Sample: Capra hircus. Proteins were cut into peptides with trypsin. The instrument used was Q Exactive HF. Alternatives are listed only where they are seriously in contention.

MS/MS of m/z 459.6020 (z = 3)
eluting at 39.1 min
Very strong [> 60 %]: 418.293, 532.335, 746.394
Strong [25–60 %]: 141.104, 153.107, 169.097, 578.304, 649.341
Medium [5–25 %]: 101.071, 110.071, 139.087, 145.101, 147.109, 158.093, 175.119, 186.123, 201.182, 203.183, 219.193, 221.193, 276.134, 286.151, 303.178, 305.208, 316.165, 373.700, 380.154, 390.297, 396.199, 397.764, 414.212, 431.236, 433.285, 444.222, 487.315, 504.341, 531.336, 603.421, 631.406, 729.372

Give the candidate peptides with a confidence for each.
[iTRAQ8plex]-INVPAFQQR
Conf.: very strong
Close rivals: none in contention

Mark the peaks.
101.071 (imm Q); 141.104 (int. PA-28); 158.093 (y1-17); 169.097 (int. PA); 175.119 (y1); 276.134 (int. FQ); 286.151 (y2-17); 303.178 (y2); 316.165 (int. PAF); 373.700 (y6(2+)); 390.297 (a1); 414.212 (y3-17); 418.293 (b1); 431.236 (y3); 444.222 (int. PAFQ); 504.341 (a2); 532.335 (b2); 578.304 (y4); 631.406 (b3); 649.341 (y5); 729.372 (y6-17); 746.394 (y6)

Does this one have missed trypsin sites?
No missed cleavages.

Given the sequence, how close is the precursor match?
The calculated m/z comes out at 459.6032, for an error of -2.7 ppm.